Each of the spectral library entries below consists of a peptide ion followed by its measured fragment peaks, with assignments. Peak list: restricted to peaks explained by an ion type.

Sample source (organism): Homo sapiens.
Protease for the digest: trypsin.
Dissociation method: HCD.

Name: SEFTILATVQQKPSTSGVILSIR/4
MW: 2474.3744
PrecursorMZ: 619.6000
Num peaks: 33
120.081 13 immonium F
173.129 10 internal-TV-CO
175.120 13 y1
187.143 4 internal-TI-CO
189.087 24 a2
199.071 2 b2-H2O
199.181 11 internal-IL-CO
201.123 4 internal-TV
215.138 3 internal-TI
217.082 34 b2
221.128 5 internal-FT-CO
227.176 8 internal-IL
231.112 3 internal-FT-H2O
249.123 4 internal-FT
257.125 2 internal-QQ
271.177 2 y2-NH3
288.203 11 y2
364.150 4 b3
375.235 61 y3
447.188 12 b4-H2O
465.196 2 b4
488.319 100 y4
560.270 15 b5-H2O
578.281 4 b5
601.403 68 y5
673.354 9 b6-H2O
700.478 4 y6
744.387 3 b7-H2O
757.491 10 y7
844.523 4 y8
863.452 2 b8
944.507 4 b9-H2O
1129.654 9 y11
Probability: 99%

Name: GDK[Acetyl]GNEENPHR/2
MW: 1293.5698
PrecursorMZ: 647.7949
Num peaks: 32
143.118 2 immonium K(ac)
158.092 2 y1-NH3
173.056 2 b2
175.119 34 y1
228.135 3 internal-K[Acetyl]G
312.177 12 y2
325.151 10 b3-H2O
342.176 5 internal-K[Acetyl]GN
343.162 40 b3
382.172 4 b4-H2O
400.181 3 b4
409.231 85 y3
514.228 2 b5
523.275 30 y4
552.762 4 y9-H2O++
553.252 10 y9-NH3++
561.770 41 y9++
619.285 3 y10++
625.260 3 b6-H2O
626.251 4 b6-NH3
638.785 19 precursor-H2O++
639.282 35 precursor-NH3++
652.315 29 y5
755.291 5 b7-NH3
763.345 4 y6-H2O
781.358 34 y6
886.360 4 b8
895.405 29 y7
935.395 9 y8-NH3
952.423 100 y8
1120.461 4 b10
1122.524 8 y9
Probability: 98%

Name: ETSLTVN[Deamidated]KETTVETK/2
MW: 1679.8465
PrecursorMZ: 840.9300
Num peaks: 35
129.102 31 y1-H2O
130.086 18 y1-NH3
147.113 44 y1
203.102 8 a2
213.087 14 b2-H2O
230.151 6 y2-H2O
231.097 14 b2
248.160 36 y2
258.145 7 internal-KE
300.119 23 b3-H2O
318.129 16 b3
359.192 5 y3-H2O
377.204 11 y3
403.218 5 a4
413.202 15 b4-H2O
431.213 5 b4
476.275 4 y4
514.250 23 b5-H2O
532.261 7 b5
577.315 4 y5
613.319 4 b6-H2O
625.827 6 y11++
678.369 4 y6
682.368 5 y12++
725.885 18 y13++
807.411 18 y7
831.926 34 precursor-H2O++
935.506 17 y8
1003.495 14 b9
1033.498 13 y9-NH3
1050.531 100 y9
1104.536 5 b10
1149.604 43 y10
1250.648 51 y11
1450.765 4 y13
Probability: 99%